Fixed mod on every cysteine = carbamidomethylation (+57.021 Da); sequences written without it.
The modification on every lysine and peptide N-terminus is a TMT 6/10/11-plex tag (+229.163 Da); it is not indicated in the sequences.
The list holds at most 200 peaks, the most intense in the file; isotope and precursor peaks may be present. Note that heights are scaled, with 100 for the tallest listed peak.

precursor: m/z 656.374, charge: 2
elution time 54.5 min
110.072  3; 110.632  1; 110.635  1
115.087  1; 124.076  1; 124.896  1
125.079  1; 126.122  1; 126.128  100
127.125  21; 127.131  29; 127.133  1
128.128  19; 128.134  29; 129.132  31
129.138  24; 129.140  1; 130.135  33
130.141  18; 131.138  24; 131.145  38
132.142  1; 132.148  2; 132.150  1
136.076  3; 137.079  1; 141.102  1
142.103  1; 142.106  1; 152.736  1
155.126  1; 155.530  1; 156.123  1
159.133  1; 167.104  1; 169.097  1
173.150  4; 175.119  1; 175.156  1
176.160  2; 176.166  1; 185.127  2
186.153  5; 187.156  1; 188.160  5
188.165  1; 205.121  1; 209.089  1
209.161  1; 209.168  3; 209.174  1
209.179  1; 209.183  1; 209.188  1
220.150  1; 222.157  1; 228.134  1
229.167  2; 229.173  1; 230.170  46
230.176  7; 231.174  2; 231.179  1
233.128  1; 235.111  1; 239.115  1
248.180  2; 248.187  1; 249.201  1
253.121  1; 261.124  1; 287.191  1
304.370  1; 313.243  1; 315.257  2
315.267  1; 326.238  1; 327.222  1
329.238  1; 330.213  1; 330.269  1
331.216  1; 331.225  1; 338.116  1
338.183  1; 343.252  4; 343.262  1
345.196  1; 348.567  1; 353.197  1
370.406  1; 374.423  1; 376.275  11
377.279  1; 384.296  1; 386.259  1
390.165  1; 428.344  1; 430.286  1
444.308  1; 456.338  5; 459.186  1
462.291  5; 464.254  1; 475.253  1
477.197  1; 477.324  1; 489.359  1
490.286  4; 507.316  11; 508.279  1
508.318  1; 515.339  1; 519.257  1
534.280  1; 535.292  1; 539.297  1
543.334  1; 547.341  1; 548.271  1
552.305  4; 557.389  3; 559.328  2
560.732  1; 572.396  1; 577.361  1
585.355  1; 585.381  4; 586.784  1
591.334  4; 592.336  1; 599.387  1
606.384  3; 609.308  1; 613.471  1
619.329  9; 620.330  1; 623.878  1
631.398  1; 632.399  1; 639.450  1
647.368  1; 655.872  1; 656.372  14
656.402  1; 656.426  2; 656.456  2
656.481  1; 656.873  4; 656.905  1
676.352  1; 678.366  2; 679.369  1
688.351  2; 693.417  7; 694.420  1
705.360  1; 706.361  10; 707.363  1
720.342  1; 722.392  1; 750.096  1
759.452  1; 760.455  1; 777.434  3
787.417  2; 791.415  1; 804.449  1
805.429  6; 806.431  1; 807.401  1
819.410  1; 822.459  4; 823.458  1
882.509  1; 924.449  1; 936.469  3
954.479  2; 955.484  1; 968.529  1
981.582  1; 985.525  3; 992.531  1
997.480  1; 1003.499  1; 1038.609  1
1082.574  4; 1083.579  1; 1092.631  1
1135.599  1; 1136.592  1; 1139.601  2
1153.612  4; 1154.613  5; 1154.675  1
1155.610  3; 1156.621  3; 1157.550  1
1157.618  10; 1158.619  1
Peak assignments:
- 376.275: y1+
- 507.316: y2+
- 606.384: y3+
- 693.417: y4+
- 822.459: y5+
- 985.525: y6+
- 327.222: b1+
- 490.286: b2+
- 619.329: b3+
- 706.361: b4+
- 805.429: b5+
- 936.469: b6+
- 804.449: y5-H2O+
- 688.351: b4-H2O+
- 787.417: b5-H2O+
- 462.291: a2+
- 591.334: a3+
- 678.366: a4+
- 777.434: a5+
- 647.368: precursor-H2O++
- 656.372: precursor++
- 136.076: immonium Y
- 230.170: whole tag
- 126.122: tag reporter
- 126.128: tag reporter
- 127.125: tag reporter
- 127.131: tag reporter
- 127.133: tag reporter
- 128.128: tag reporter
- 128.134: tag reporter
- 129.132: tag reporter
- 129.138: tag reporter
- 129.140: tag reporter
- 130.135: tag reporter
- 130.141: tag reporter
- 131.138: tag reporter
- 131.145: tag reporter
- 132.142: tag reporter isotope
- 132.148: tag reporter isotope
- 137.079: immonium Y isotope
- 231.174: whole tag isotope
- 377.279: y1+ isotope
- 508.318: y2+ isotope
- 592.336: a3+ isotope
- 620.330: b3+ isotope
- 679.369: a4+ isotope
- 694.420: y4+ isotope
- 707.363: b4+ isotope
- 806.431: b5+ isotope
- 823.458: y5+ isotope
ID: PYESVMK
Match probability: 85%
Modified residues: only the fixed ones
Elemental formula: C54[13C]8H100N10[15N]2O16S
Observed mass: 1310.733 Da

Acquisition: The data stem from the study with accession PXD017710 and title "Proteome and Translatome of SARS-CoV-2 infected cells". Source organism: Homo sapiens. Protein digestion was performed with trypsin. Instrument: Q Exactive HF; fragmentation: HCD.